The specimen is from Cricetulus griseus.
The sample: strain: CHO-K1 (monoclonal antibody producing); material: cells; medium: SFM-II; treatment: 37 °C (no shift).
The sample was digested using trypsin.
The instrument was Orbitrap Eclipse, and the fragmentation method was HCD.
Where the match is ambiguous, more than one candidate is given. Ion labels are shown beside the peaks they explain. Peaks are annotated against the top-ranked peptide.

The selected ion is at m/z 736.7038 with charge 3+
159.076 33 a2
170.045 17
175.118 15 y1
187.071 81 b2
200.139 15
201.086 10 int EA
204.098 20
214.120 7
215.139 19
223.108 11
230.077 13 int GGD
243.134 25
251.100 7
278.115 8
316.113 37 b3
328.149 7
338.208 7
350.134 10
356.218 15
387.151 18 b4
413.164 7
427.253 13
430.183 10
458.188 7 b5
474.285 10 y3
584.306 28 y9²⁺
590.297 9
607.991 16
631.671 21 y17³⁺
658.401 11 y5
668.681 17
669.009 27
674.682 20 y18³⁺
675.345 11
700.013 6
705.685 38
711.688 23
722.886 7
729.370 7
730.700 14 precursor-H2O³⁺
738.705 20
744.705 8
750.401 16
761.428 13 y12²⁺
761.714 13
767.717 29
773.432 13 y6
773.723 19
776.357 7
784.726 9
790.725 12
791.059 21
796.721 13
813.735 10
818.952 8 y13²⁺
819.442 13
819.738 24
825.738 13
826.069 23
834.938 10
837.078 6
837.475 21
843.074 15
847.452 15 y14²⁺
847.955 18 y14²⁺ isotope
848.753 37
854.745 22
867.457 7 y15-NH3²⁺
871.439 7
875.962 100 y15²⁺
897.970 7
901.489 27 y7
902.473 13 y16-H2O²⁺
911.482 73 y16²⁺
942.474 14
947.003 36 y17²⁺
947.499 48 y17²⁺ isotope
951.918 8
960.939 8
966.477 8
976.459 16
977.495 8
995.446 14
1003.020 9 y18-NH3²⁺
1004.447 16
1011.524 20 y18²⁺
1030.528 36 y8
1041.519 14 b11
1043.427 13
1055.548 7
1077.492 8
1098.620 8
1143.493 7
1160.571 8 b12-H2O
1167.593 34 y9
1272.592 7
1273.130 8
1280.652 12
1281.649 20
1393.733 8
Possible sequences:
1. GEEAAGGDKLIHEQDLAWLR 99%
Elemental formula: C96H150N28O32
Theoretical neutral mass: 2207.0971 Da
Bond coverage: 14 of 19
From protein: 2'-deoxynucleoside 5'-phosphate N-hydrolase 1 (Dnph1, G3HYT5)
Protein positions: 55-74
Species: Cricetulus griseus
Measured neutral mass: 2207.090 Da